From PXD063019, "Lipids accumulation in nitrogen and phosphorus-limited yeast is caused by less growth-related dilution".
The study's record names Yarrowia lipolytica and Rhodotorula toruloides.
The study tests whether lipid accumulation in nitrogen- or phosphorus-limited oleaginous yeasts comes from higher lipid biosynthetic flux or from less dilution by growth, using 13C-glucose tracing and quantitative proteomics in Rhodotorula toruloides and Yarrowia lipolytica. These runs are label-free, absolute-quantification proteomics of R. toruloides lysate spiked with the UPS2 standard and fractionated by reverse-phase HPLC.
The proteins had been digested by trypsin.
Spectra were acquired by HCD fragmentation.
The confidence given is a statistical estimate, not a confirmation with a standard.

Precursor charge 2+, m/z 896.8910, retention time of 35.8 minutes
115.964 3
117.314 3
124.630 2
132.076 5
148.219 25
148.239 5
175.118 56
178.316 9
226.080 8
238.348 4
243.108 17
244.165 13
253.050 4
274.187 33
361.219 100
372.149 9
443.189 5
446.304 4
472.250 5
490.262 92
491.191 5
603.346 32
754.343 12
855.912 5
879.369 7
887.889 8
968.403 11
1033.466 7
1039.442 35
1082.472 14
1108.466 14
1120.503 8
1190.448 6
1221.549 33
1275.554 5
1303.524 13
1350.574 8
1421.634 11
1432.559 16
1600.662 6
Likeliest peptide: NQEAETSHAAC[Trioxidation]LESVR (90%)
Modifications: trioxidation on C11
Monoisotopic mass: 1791.7694 Da
Mass error: -1.1 ppm
Bonds covered: 13 of 15
Neutral mass: 1791.767 Da
Peak identities:
| m/z | ion |
|---|---|
| 175.118 | y1 |
| 226.080 | b2-NH3 |
| 243.108 | b2 |
| 274.187 | y2 |
| 361.219 | y3 |
| 372.149 | b3 |
| 443.189 | b4 |
| 472.250 | y4-H2O |
| 490.262 | y4 |
| 603.346 | y5 |
| 754.343 | y6 |
| 879.369 | b8-H2O |
| 887.889 | precursor-H2O++ |
| 968.403 | b9 |
| 1033.466 | y9 |
| 1039.442 | b10 |
| 1120.503 | y10 |
| 1190.448 | b11 |
| 1221.549 | y11 |
| 1303.524 | b12 |
| 1350.574 | y12 |
| 1421.634 | y13 |
| 1432.559 | b13 |
| 1600.662 | b15-H2O |